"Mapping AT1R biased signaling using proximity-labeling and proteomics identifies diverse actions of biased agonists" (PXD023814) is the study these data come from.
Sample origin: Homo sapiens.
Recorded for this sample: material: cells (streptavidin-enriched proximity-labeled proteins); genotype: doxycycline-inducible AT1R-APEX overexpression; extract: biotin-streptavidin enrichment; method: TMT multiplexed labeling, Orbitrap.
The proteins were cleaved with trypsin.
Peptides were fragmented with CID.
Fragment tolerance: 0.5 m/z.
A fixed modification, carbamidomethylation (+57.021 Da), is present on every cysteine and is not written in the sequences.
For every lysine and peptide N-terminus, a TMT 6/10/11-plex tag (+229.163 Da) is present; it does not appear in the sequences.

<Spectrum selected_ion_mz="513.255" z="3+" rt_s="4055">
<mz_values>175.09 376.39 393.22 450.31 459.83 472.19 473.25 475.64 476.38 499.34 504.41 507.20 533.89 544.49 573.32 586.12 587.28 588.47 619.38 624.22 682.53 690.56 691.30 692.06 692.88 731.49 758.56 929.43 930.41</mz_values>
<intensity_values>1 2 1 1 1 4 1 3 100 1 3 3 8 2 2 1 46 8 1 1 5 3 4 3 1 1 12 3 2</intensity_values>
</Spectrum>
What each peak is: 175.09 y(1), 393.22 y(3), 476.38 y(7)^2, 533.89 y(8)^2, 472.19 b(2), 587.28 b(3), 682.53 b(9)^2, 507.20 p-H2O^3, 473.25 b(2) iso1, 588.47 b(3) iso1
First choice: IEDYFPEFAR and a sodium ion in place of a proton (+21.982 Da), position not fixed by the fragments - fairly high
Protein: Guanine nucleotide-binding protein G(s) subunit alpha isoforms short (GNAS, P63092)
Protein positions: 308-317
Species: Homo sapiens
Precursor neutral mass: 1536.743 Da